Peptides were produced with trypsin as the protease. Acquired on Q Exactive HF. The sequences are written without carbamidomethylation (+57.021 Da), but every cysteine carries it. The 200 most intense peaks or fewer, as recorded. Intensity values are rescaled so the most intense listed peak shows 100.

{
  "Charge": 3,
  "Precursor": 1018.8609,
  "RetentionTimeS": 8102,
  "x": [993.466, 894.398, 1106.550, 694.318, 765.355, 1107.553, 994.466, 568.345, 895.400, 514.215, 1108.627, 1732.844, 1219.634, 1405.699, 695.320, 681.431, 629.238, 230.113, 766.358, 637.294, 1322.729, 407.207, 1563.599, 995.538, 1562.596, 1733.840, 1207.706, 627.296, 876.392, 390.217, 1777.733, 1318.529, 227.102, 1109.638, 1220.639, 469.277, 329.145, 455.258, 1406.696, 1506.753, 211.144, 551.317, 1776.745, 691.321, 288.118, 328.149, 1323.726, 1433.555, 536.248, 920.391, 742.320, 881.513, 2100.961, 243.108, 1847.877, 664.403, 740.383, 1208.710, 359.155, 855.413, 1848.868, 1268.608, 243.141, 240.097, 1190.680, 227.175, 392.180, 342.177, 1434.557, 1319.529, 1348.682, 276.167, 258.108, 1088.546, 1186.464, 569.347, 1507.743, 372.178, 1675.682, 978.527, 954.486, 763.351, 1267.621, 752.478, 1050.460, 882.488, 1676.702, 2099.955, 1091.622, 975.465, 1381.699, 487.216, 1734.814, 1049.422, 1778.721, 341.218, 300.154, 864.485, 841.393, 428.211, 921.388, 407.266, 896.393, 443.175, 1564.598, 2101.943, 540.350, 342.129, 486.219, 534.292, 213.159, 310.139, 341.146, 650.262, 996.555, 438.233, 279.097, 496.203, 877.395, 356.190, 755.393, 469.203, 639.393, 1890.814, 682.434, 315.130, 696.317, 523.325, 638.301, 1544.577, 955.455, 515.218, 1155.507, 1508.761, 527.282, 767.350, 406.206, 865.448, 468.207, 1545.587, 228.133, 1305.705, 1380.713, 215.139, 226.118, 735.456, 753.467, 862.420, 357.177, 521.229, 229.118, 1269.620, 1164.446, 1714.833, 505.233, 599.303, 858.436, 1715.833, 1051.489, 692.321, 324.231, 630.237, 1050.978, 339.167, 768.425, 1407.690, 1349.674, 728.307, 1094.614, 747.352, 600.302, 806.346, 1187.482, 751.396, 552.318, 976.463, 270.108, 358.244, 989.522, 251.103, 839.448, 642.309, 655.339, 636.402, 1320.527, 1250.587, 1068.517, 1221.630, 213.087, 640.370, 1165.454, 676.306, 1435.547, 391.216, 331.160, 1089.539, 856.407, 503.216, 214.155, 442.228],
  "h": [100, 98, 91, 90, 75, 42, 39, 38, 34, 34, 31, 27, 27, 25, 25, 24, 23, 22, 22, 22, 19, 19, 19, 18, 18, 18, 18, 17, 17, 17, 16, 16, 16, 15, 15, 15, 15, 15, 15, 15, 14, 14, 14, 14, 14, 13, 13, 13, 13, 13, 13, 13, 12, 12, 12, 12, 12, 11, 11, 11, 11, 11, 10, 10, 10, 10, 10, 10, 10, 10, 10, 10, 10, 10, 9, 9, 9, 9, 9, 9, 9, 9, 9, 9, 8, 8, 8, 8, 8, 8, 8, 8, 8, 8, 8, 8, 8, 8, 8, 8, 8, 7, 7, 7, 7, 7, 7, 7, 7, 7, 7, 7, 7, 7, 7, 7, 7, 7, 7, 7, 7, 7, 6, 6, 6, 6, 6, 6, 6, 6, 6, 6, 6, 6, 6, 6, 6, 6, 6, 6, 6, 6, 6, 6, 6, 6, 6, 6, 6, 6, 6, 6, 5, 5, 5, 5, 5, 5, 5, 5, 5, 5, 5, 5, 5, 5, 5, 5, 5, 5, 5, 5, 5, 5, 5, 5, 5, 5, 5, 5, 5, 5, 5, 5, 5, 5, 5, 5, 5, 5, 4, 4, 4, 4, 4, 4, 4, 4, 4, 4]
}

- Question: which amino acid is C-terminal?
  Arginine, written R.

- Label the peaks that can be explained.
  - 213.087: DP internal
- 213.159: VI internal
- 227.102: PE internal
- 227.175: b2
- 228.133: LN internal
- 229.118: VE internal
- 230.113: AGT internal
- 240.097: EAG-18 internal
- 243.108: NQ internal
- 258.108: EAG internal
- 270.108: ETG-18 internal
- 276.167: y2
- 288.118: ETG internal
- 300.154: GEI internal
- 310.139: PET-18 internal
- 315.130: AEN internal
- 328.149: PET internal
- 339.167: ENL-18 internal
- 341.218: b3
- 342.129: DPE internal
- 342.177: NQV internal
- 356.190: LNQ internal
- 357.177: ENL internal
- 359.155: EAGT internal
- 407.207: y3
- 428.211: IAEN internal
- 442.228: NLVD internal
- 443.175: DPET internal
- 455.258: LNQV internal
- 469.277: b4
- 514.215: PETGE internal
- 515.218: PETGE internal isotope
- 536.248: y4
- 540.350: a5
- 551.317: b5-17
- 552.318: b5-17 isotope
- 568.345: b5
- 569.347: b5 isotope
- 627.296: PETGEI internal
- 637.294: y5
- 638.301: y5 isotope
- 664.403: b6-17
- 676.306: y6-18
- 681.431: b6
- 682.434: b6 isotope
- 694.318: y6
- 695.320: y6 isotope
- 696.317: y6 2nd isotope
- 747.352: y7-18
- 765.355: y7
- 766.358: y7 isotope
- 864.485: b8-17
- 876.392: y8-18
- 877.395: y8-18 isotope
- 881.513: b8
- 894.398: y8
- 895.400: y8 isotope
- 975.465: y9-18
- 976.463: y9-18 isotope
- 978.527: b9-17
- 993.466: y9
- 994.466: y9 isotope
- 1088.546: y10-18
- 1106.550: y10
- 1107.553: y10 isotope
- 1108.627: b10
- 1109.638: b10 isotope
- 1190.680: b11-17
- 1207.706: b11
- 1208.710: b11 isotope
- 1219.634: y11
- 1220.639: y11 isotope
- 1305.705: b12-17
- 1322.729: b12
- 1323.726: b12 isotope
- 1348.682: y12
- 1349.674: y12 isotope
- 1405.699: y13
- 1406.696: y13 isotope
- 1407.690: y13 2nd isotope
- 1506.753: y14
- 1507.743: y14 isotope
- 1714.833: y16-18
- 1715.833: y16-18 isotope
- 1732.844: y16
- 1733.840: y16 isotope
- 1847.877: y17
- 1848.868: y17 isotope

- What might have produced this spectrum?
  LLNQVIAENLVDPETGEILVEAGTEMTR
Assignment confidence: 99%

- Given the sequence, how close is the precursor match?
  A theoretical m/z of 1018.8603 puts the error at +0.6 ppm.

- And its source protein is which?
  DNA-directed RNA polymerase subunit beta (rpoB, Q8DS46), residues 290 to 317.